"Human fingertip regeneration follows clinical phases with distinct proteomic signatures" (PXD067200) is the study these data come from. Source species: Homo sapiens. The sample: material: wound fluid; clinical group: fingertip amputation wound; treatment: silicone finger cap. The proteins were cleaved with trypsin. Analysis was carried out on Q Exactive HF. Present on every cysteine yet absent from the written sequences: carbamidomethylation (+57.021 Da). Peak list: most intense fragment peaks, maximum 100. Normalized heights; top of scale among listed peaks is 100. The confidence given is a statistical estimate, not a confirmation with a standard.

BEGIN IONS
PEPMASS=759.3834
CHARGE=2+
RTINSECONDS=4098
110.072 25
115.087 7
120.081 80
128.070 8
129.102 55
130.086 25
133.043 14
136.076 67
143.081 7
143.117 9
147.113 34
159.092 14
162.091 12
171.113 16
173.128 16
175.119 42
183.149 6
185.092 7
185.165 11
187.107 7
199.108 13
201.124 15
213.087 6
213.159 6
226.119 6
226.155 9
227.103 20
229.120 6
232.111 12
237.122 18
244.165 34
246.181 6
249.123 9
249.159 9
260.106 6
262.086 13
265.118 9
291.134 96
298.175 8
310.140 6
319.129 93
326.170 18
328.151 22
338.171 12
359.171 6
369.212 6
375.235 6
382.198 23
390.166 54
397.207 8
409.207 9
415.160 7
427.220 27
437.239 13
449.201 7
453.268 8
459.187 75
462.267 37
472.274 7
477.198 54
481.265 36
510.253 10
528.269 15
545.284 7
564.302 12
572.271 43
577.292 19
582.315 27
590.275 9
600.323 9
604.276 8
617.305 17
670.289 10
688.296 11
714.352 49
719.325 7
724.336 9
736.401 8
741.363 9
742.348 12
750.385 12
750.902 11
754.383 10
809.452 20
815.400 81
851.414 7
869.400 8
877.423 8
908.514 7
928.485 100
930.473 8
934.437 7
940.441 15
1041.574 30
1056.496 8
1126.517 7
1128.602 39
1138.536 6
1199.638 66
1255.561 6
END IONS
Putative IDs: {"(+26)-YEASILTHDSSIR": 0.90}
PTMs: an acetaldehyde adduct on the N-terminus | Theoretical neutral mass: 1516.7522 Da | Cleavages seen: 10 of 12 | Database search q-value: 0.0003 | Protein: Fibrinogen gamma chain (FGG, P02679) | Residues: 122-134 | Protein's organism: Homo sapiens | Observed mass: 1516.752 Da
Ion assignments: 928.485 = y8, 291.134 = a2, 319.129 = b2, 815.400 = y7, 459.187 = b4-H2O, 136.076 = imm(Y), 1199.638 = y11, 390.166 = b3, 477.198 = b4, 714.352 = y6, 572.271 = b10++, 175.119 = y1, 1128.602 = y10, 462.267 = y4, 1041.574 = y9, 110.072 = imm(H), 577.292 = y5, 173.128 = SI-CO internal, 201.124 = SI internal, 162.091 = a1, 600.323 = y11++, 590.275 = b5, 1056.496 = b9, 449.201 = a4, 375.235 = y3